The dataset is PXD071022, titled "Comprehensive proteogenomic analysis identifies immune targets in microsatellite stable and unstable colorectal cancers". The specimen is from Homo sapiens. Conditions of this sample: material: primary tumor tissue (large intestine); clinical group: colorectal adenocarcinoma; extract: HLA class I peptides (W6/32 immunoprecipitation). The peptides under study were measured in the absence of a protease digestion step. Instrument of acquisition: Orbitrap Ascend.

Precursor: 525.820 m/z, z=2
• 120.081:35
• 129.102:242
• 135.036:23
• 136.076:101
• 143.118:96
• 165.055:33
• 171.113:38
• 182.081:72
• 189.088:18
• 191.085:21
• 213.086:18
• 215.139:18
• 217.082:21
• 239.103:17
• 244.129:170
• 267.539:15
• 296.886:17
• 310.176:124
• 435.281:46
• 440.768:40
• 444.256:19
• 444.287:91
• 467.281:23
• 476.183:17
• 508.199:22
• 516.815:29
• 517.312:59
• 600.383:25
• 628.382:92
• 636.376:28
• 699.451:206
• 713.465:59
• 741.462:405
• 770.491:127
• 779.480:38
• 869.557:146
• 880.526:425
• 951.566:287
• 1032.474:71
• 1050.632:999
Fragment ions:
182.081 → y1+
310.176 → y2+
779.480 → y6+
880.526 → y7+
440.768 → y7++
951.566 → y8+
171.113 → b2+
628.382 → b6+
741.462 → b7+
869.557 → b8+
435.281 → b8++
467.281 → y8-H2O++
143.118 → a2+
600.383 → a6+
713.465 → a7+
516.815 → precursor-H2O++
517.312 → precursor-NH3++
1050.632 → precursor+
189.088 → internal-TS
136.076 → immonium Y
First choice: VATSRIIKY (secure)
Mods: none; Molecular formula: C48H83N13O13; Calculated monoisotopic mass: 1049.6233 Da; Explained intensity: 72%; Cleavages seen: 6 of 8; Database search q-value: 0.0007; Source protein: Protein TEX261 (TEX261, Q6UWH6); Protein positions: 39-47; Organism: Homo sapiens; Residues the ladder does not order: S4-I6